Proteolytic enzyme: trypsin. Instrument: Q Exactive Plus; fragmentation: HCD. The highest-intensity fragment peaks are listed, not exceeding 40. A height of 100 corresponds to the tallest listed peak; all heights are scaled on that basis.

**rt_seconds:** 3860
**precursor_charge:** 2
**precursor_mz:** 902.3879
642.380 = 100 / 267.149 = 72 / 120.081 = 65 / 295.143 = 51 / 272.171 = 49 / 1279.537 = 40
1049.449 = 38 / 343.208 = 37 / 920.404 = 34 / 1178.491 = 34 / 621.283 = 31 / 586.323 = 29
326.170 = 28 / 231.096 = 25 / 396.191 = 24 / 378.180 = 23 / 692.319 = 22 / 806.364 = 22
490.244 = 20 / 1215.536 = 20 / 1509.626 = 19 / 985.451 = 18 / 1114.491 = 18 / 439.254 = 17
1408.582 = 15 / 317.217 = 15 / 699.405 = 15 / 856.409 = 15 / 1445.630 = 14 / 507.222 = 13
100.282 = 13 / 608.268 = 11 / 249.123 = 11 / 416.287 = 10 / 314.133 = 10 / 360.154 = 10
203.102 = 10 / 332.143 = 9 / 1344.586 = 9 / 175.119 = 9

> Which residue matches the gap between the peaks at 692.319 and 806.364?
Observed 114.045, residue mass 114.043, matched to asparagine (N).

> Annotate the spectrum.
175.12 (y1) | 272.17 (y2) | 343.21 (y3) | 490.24 (y4) | 621.28 (y5) | 692.32 (y6) | 806.36 (y7) | 920.40 (y8) | 1049.45 (y9) | 1178.49 (y10) | 1279.54 (y11) | 1408.58 (y12) | 1509.63 (y13) | 295.14 (b2) | 396.19 (b3) | 856.41 (y8-CH4SO) | 985.45 (y9-CH4SO) | 1114.49 (y10-CH4SO) | 1215.54 (y11-CH4SO) | 1344.59 (y12-CH4SO) | 1445.63 (y13-CH4SO) | 378.18 (b3-H2O) | 507.22 (b4-H2O) | 608.27 (b5-H2O) | 267.15 (a2) | 203.10 (internal TE-CO) | 231.10 (internal TE) | 249.12 (internal FT) | 314.13 (internal TET-H2O) | 332.14 (internal TET) | 120.08 (immonium F)

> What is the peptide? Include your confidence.
FFTETEENNAMM[Oxidation]APR, 95%

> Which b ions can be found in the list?
b2 and b3.

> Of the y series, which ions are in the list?
y1, y2, y3, y4, y5, y6, y7, y8, y9, y10, y11, y12 and y13.

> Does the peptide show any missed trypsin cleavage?
There are none.